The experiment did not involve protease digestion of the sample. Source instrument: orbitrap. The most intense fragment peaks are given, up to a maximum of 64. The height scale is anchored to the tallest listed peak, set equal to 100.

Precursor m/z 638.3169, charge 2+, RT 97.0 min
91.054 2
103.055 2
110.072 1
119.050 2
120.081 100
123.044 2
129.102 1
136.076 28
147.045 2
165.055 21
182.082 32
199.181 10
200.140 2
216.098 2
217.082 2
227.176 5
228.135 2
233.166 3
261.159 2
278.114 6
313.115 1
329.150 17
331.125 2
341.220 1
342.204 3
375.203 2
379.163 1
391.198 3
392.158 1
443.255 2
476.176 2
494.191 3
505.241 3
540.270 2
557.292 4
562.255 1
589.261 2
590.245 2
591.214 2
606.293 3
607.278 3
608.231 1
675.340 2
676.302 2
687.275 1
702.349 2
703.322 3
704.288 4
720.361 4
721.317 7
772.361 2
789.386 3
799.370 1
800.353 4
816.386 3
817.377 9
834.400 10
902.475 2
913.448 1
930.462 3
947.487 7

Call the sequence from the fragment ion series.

The precursor's neutral mass is 1274.619 Da, given m/z 638.3169 and charge 2+.

b ladder as read from the N-terminus, with a proton (1.007) as the base:
b2 227.176: +226.169 = perhaps L/I + L/I
b3 342.204: +115.028 = D
b4 443.255: +101.051 = T
b5 557.292: +114.037 = N
b6 720.361: +163.069 = Y
b7 834.400: +114.039 = N
b8 947.487: +113.087 = L/I
Whole peptide (MH+, less water) minus the last b ion: 310.13 = a gap, perhaps F + Y

Combined: [226.169]DTNYNL[310.13]. These steps give only the mass of each gap. L stands for leucine or isoleucine, which have the same mass.

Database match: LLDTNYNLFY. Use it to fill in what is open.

LL accounts for the 226.169 gap (calc. 226.168).
FY accounts for the 310.13 gap (calc. 310.132).
Calculated mass 1274.618 Da; observed 1274.619 Da.

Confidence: 99%
Labelled peaks: 120.081 -> imm(F) | 182.082 -> y1 | 136.076 -> imm(Y) | 329.150 -> y2 | 834.400 -> b7 | 199.181 -> a2 | 817.377 -> b7-NH3 | 947.487 -> b8 | 278.114 -> internal-NY | 227.176 -> b2 | 720.361 -> b6 | 557.292 -> b5 | 494.191 -> internal-DTNY | 233.166 -> internal-LF-CO | 391.198 -> internal-YNL | 342.204 -> b3 | 505.241 -> internal-NYNL | 930.462 -> b8-NH3 | 816.386 -> b7-H2O | 331.125 -> internal-DTN | 228.135 -> internal-NL | 540.270 -> b5-NH3 | 216.098 -> internal-TN | 375.203 -> internal-NLF | 702.349 -> b6-H2O | 261.159 -> internal-LF | 200.140 -> internal-NL-CO | 217.082 -> internal-DT | 443.255 -> b4 | 379.163 -> internal-TNY | 313.115 -> internal-DTN-H2O | 392.158 -> internal-NYN